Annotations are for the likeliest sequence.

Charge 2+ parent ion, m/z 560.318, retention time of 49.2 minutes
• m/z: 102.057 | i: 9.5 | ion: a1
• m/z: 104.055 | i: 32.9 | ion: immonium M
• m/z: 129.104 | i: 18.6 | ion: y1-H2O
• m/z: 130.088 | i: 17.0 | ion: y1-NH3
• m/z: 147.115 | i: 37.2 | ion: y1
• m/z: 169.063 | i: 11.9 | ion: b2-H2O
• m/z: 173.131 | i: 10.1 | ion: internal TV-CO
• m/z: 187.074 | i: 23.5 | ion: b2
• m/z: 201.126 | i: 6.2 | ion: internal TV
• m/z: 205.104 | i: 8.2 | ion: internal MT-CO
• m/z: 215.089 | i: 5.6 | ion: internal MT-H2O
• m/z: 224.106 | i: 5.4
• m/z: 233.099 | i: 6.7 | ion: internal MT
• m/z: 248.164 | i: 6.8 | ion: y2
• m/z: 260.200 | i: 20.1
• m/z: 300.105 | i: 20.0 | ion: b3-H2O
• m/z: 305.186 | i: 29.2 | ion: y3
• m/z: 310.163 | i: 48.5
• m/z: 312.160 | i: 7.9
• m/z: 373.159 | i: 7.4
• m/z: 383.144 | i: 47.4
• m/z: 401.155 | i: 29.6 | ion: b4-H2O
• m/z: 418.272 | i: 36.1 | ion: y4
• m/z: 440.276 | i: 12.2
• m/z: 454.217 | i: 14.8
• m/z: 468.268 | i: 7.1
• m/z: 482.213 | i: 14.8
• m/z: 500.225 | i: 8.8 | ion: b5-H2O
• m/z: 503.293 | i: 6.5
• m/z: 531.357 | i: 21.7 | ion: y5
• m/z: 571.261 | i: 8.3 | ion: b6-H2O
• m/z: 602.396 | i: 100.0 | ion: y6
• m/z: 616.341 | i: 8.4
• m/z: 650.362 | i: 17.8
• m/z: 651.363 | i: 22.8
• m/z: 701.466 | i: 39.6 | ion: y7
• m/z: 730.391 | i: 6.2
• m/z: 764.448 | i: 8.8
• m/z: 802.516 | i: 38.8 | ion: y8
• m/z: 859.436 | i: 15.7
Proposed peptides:
1) EGMTVAILGTK (confidence 99%)
Modified residues: none | Elemental formula: C48H86N12O16S | Theoretical neutral mass: 1118.6005 Da | Share of listed intensity explained: 66% | Cleavages seen: 9 of 10 | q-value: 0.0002 | Neutral mass: 1118.621 Da

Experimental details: Experimental condition: material: bacterial cells; medium: meat simulation medium; time: exponential growth phase. Proteins were subjected to digestion with trypsin. Acquired on Q Exactive HF-X with HCD.